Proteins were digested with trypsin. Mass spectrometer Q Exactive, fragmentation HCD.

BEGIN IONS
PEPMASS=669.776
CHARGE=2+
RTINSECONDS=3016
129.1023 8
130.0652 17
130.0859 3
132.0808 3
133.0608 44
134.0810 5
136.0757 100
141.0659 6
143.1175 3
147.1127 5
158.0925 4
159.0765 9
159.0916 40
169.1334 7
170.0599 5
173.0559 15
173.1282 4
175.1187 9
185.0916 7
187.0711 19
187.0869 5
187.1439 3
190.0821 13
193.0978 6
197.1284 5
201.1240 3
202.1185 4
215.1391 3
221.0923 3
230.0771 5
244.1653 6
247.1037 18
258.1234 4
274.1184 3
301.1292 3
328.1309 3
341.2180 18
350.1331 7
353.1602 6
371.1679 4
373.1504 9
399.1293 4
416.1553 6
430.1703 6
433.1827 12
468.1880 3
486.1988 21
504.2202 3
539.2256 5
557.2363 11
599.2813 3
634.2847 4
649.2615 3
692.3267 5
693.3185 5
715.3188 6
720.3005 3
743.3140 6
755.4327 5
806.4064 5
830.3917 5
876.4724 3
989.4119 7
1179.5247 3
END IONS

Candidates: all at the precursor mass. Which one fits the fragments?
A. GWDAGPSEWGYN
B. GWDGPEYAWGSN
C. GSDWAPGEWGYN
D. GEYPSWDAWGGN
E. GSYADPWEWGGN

D, sequence GEYPSWDAWGGN. b and y ion matches: 3 for A, 2 for B, 2 for C, 9 for D and 4 for E.

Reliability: high
Marked peaks:
* 133.0608 = y1
* 190.0821 = y2
* 247.1037 = y3
* 433.1827 = y4
* 504.2202 = y5
* 989.4119 = y9
* 187.0711 = b2
* 350.1331 = b3
* 720.3005 = b6
* 173.0559 = y2-NH3
* 230.0771 = y3-NH3
* 416.1553 = y4-NH3
* 159.0765 = a2
* 185.0916 = int PS
* 258.1234 = int AW
* 274.1184 = int SW
* 301.1292 = int WGG
* 373.1504 = int WDA
* 430.1703 = int DAWG
* 486.1988 = int PSWD
* 557.2363 = int PSWDA
* 743.3140 = int PSWDAW
* 136.0757 = imm(Y)
* 159.0916 = imm(W)